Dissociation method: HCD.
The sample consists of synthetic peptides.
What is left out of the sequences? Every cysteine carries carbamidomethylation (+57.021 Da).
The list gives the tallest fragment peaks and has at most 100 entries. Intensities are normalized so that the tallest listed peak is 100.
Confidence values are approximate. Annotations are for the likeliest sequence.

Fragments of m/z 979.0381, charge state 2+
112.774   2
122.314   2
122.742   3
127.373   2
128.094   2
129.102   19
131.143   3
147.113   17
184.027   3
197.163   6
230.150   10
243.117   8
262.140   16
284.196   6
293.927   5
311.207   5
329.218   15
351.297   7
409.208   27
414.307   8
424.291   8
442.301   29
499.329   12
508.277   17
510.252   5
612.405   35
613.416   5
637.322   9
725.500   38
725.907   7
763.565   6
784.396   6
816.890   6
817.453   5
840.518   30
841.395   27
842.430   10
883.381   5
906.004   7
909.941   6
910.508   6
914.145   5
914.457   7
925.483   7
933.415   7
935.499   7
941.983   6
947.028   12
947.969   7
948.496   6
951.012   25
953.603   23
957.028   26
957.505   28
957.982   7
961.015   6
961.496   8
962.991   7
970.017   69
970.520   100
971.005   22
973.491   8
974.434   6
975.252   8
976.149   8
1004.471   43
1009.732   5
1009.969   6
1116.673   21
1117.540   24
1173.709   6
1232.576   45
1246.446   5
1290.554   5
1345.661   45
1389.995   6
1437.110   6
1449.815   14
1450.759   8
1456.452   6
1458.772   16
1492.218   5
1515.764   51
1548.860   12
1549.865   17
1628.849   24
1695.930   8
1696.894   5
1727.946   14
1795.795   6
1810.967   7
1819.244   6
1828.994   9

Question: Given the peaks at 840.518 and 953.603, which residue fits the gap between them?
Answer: A difference of 113.085 is observed; it matches leucine or isoleucine (L/I), residue mass 113.084.

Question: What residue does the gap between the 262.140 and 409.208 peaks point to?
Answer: Observed 147.068, residue mass 147.068, matched to phenylalanine (F).

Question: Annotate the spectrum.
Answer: 147.113 y1 +K, 262.140 y2 +D, 409.208 y3 +F, 508.277 y4 +V, 637.322 y5 +E, 784.396 y6 +F, 841.395 y7 +G, 1004.471 y8 +Y, 1117.540 y9 +I, 1232.576 y10 +D, 1345.661 y11 +L, 1458.772 y12 +L, 1515.764 y13 +G, 1628.849 y14 +I, 1727.946 y15 +V, 1828.994 y16 +T, 230.150 b2 +KT, 329.218 b3 +V, 442.301 b4 +I, 499.329 b5 +G, 612.405 b6 +L, 725.500 b7 +L, 840.518 b8 +D, 953.603 b9 +I, 1116.673 b10 +Y, 1173.709 b11 +G, 1449.815 b13 +FE, 1548.860 b14 +V, 1695.930 b15 +F, 1810.967 b16 +D, 129.102 y1-H2O, 311.207 b3-H2O, 424.291 b4-H2O, 414.307 a4, 970.017 prec-H2O^2, 970.520 prec-NH3^2, 284.196 IGL internal, 1549.865 b14+i

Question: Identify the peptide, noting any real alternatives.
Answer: KTVIGLLDIYGFEVFDK
How sure: secure

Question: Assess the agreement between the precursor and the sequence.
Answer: Calculated m/z 979.0377 implies an error of +0.4 ppm.